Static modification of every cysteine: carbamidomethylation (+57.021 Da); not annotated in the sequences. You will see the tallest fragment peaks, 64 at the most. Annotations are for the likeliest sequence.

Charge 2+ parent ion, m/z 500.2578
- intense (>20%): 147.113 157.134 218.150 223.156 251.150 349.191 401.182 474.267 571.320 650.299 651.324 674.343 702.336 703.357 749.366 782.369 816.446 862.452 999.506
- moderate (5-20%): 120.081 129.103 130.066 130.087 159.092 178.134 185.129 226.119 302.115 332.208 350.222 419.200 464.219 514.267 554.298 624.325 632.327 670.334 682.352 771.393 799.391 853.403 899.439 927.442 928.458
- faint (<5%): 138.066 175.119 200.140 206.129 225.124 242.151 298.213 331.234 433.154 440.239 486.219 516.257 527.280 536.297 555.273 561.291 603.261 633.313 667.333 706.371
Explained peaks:
147.113  y1 +K
218.150  y2 +A
349.191  y3 +M
464.219  y4 +D
650.299  y5 +W
749.366  y6 +V
862.452  y7 +L
251.150  b2 +HL
350.222  b3 +V
536.297  b4 +W
651.324  b5 +D
782.369  b6 +M
853.403  b7 +A
129.103  y1-H2O
130.087  y1-NH3
200.140  y2-H2O
332.208  b3-H2O
633.313  b5-H2O
223.156  a2
999.506  prec
302.115  int WD
401.182  int VWD
433.154  int WDM
514.267  int LVWD
159.092  imm(W)
Potential peptides:
1. HLVWDMAK 99%
Chemical formula: C46H70N12O11S | Share of listed intensity explained: 55% | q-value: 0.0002 | Order taken from the database: none

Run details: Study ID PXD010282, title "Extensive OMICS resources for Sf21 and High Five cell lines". The study's record names Spodoptera frugiperda and Trichoplusia ni. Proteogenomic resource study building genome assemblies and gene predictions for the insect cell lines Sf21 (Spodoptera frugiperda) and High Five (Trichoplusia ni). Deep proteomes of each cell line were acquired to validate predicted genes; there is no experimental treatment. Conditions of this sample: strain: High Five; material: cells; extract: tryptic peptides, high pH reversed-phase prefractionated; method: MaxQuant Andromeda peak list, HCD FTMS. Cleaved with trypsin. Note that fragments of known charge are reported as if singly charged.